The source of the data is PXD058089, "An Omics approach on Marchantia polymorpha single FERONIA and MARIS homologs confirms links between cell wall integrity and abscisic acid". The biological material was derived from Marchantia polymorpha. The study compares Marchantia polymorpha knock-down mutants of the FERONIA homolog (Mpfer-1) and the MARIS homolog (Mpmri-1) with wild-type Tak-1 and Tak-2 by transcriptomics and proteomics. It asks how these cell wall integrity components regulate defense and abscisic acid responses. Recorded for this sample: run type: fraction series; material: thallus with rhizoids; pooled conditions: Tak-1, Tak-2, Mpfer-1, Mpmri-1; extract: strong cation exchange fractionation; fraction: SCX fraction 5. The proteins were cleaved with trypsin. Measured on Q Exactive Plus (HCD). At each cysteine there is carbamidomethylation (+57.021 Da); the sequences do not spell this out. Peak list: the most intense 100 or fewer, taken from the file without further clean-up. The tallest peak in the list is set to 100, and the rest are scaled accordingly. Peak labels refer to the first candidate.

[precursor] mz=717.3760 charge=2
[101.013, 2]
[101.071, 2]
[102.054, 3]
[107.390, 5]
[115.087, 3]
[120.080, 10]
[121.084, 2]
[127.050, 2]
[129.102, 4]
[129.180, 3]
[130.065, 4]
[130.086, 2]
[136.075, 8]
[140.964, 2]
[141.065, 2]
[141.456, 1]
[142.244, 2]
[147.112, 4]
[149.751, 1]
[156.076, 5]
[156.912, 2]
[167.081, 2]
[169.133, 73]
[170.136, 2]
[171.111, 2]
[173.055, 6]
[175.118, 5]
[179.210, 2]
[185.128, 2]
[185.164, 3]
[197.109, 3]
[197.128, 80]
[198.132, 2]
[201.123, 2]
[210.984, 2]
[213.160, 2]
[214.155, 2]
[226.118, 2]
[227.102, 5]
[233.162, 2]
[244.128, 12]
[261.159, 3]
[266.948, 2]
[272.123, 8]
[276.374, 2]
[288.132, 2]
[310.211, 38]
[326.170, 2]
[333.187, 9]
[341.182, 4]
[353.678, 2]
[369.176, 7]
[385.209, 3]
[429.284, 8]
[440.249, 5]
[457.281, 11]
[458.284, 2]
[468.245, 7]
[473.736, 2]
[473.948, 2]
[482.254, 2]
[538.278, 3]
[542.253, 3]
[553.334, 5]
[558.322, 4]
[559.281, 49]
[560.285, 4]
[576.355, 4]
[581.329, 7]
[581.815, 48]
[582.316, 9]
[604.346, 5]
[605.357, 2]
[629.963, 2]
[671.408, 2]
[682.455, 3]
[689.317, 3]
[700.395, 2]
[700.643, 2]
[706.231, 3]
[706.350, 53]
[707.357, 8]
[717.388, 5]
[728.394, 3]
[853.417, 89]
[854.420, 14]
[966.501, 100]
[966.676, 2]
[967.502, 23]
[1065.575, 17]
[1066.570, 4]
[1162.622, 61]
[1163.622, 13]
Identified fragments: 102.054 -> immonium E, 120.080 -> immonium F, 121.084 -> immonium F 13C, 169.133 -> int(VP-CO), 170.136 -> int(VP-CO) 13C, 173.055 -> b2, 175.118 -> y1, 185.164 -> int(VL-CO), 197.128 -> int(VP), 198.132 -> int(VP) 13C, 213.160 -> int(VL), 227.102 -> int(PE), 233.162 -> int(LF-CO), 244.128 -> a3, 261.159 -> int(LF), 272.123 -> b3, 310.211 -> int(PVL), 333.187 -> y3, 341.182 -> a4, 353.678 -> y6++, 369.176 -> b4, 440.249 -> a5, 457.281 -> int(PVLF), 458.284 -> int(PVLF) 13C, 468.245 -> b5, 542.253 -> y5-NH3, 553.334 -> a6, 559.281 -> y5, 560.285 -> y5 13C, 581.329 -> b6, 581.815 -> y10++, 582.316 -> y10++ 13C, 604.346 -> int(PVLFF), 689.317 -> y6-NH3, 706.350 -> y6, 707.357 -> y6 13C, 728.394 -> b7, 853.417 -> y7, 854.420 -> y7 13C, 966.501 -> y8, 967.502 -> y8 13C, 1065.575 -> y9, 1066.570 -> y9 13C, 1162.622 -> y10, 1163.622 -> y10 13C
Hits:
#1 N[Deamidated]GVPVLFFPEGTR | very high, 98%
Elemental formula: C67H100N16O19
Theoretical neutral mass: 1432.7351 Da
Bonds covered: 9 of 12
Source protein: 1-acyl-sn-glycerol-3-phosphate acyltransferase (AXG93_203s1040, A0A176VIR7)
Protein positions: 293-305
Species: Marchantia polymorpha
Residues whose order the peaks leave open: N1-G2, P9-E10, G11-T12